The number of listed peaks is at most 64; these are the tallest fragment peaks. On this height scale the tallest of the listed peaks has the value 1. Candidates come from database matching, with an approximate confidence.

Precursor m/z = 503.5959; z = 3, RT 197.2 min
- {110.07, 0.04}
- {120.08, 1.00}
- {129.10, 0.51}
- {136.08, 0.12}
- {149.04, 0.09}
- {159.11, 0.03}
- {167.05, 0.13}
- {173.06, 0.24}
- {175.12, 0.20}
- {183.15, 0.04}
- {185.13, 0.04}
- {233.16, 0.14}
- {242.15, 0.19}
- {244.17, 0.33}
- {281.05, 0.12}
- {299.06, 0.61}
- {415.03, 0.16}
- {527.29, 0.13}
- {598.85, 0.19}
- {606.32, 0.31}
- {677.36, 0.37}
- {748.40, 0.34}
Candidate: DGASGLFLAASQFPK (highly likely)
Modified residues: none
Calculated monoisotopic mass: 1507.7671 Da
Precursor mass error: -0.8 ppm
Share of listed intensity explained: 59%
Protein match: DNA topoisomerase 1 (topA, Q88KZ9)
Protein positions: 777-791
Species: Pseudomonas putida
Observed mass: 1507.766 Da
Fragment assignments:
ion	m/z
imm F	120.08
y1-H2O	129.10
y6	677.36
y7	748.40
y2	244.17
y5	606.32
b2	173.06
internal LA	185.13

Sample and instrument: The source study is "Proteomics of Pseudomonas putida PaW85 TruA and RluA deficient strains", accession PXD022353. The sample derives from Pseudomonas putida KT2440. The sample: strain: PaW85 (KT2440 isogenic); material: whole cells; genotype: rluA deletion; medium: M9 glucose + casamino acids; time: mid-log phase. The proteins had been digested by trypsin. The spectra were recorded on LTQ Orbitrap XL.